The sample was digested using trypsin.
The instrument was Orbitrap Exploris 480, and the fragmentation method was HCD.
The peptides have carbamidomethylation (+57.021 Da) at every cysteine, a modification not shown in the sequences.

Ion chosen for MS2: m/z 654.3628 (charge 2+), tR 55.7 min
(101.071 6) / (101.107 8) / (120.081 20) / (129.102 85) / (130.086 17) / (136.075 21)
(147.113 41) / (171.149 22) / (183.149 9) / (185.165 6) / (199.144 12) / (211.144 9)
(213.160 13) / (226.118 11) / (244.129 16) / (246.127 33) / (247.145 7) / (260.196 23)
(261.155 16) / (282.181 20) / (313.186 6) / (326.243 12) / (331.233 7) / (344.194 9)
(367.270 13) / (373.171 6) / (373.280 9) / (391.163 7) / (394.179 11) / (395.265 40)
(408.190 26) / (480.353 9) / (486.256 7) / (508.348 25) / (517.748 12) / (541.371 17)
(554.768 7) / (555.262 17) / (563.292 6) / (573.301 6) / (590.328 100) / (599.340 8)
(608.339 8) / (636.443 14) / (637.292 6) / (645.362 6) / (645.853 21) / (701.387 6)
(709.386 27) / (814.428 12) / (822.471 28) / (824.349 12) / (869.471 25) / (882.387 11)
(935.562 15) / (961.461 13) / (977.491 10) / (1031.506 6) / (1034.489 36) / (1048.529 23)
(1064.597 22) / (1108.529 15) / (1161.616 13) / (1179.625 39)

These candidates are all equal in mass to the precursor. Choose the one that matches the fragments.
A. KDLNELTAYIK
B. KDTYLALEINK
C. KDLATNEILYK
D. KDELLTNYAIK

Choose D, KDELLTNYAIK. Matched b and y ions: 8 for A, 6 for B, 5 for C and 17 for D.

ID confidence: 99%
Peak identities: 101.107 = a1 | 129.102 = y1-H2O | 130.086 = y1-NH3 | 136.075 = Imm-Y | 147.113 = y1 | 226.118 = b2-H2O | 244.129 = b2 | 260.196 = y2 | 331.233 = y3 | 373.171 = b3 | 486.256 = b4 | 599.340 = b5 | 608.339 = y5 | 645.362 = precursor-H2O²⁺ | 645.853 = precursor-NH3²⁺ | 709.386 = y6 | 814.428 = b7 | 822.471 = y7 | 935.562 = y8 | 977.491 = b8 | 1031.506 = b9-NH3 | 1048.529 = b9 | 1064.597 = y9 | 1161.616 = b10 | 1179.625 = y10